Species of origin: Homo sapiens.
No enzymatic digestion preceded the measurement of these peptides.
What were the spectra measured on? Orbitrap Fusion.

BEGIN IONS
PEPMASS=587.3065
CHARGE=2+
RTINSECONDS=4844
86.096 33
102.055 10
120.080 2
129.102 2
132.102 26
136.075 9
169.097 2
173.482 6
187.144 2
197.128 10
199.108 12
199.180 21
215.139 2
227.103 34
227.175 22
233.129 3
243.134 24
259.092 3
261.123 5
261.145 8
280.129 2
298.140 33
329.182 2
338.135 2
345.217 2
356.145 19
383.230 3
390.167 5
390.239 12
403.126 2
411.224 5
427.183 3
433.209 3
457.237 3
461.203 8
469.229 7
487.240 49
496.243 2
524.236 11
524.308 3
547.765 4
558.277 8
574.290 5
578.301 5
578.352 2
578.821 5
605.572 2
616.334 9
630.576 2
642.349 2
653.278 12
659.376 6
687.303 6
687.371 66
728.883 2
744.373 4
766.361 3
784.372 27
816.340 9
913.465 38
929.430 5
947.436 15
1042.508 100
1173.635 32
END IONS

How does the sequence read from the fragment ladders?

The precursor ion (m/z 587.3065, charge 2+) has a neutral mass of 1172.598 Da.

Series: y; read from: C-terminus; start: water plus a proton (19.018):
y1 132.102: +113.084 = L/I
y2 261.145: +129.043 = E
y4 487.240: +226.095 = perhaps E + P (order unknown)
y5 558.277: +71.037 = A
y7 784.372: +226.095 = perhaps E + P (order unknown)
y8 947.436: +163.064 = Y
Mass difference, last y ion to MH+: 226.17 = perhaps L/I + L/I

b ions read from the N-terminal end; the starting point is a proton (1.007):
b2 227.175: +226.168 = perhaps L/I + L/I
b3 390.239: +163.064 = Y
b5 616.334: +226.095 = perhaps E + P (order unknown)
b6 687.371: +71.037 = A
b8 913.465: +226.094 = perhaps E + P (order unknown)
b9 1042.508: +129.043 = E
The gap from the last b ion to the whole peptide (MH+, less water) is 113.09, which corresponds to L/I

What the steps support is (226.168 Da)Y(226.095 Da)A(226.094 Da)EL; they leave the rest open. Each L may be isoleucine.

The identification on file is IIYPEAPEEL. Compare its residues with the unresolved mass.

The gap of 226.168 is II, calculated 226.168.
The gap of 226.095 is PE, calculated 226.095.
The gap of 226.094 is PE, calculated 226.095.
Its calculated mass is 1172.597 Da, and the precursor gives 1172.598.

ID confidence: 99%
Annotated peaks: 86.096 is imm. L/I; 102.055 is imm. E; 132.102 is y1; 136.075 is imm. Y; 169.097 is internal AP; 199.108 is internal PE-CO; 199.180 is a2; 227.103 is internal PE; 227.175 is b2; 233.129 is internal YP-CO; 243.134 is y2-H2O; 259.092 is internal EE; 261.123 is internal YP; 261.145 is y2; 280.129 is internal PEA-H2O; 298.140 is internal PEA; 338.135 is internal PEE-H2O; 356.145 is internal PEE; 390.167 is internal YPE; 390.239 is b3; 427.183 is internal EAPE; 461.203 is internal YPEA; 469.229 is y4-H2O; 487.240 is y4; 524.236 is internal PEAPE; 558.277 is y5; 578.301 is precursor-H2O 2+; 616.334 is b5; 653.278 is internal PEAPEE; 659.376 is a6; 687.371 is b6; 766.361 is y7-H2O; 784.372 is y7; 913.465 is b8; 929.430 is y8-H2O; 947.436 is y8; 1042.508 is b9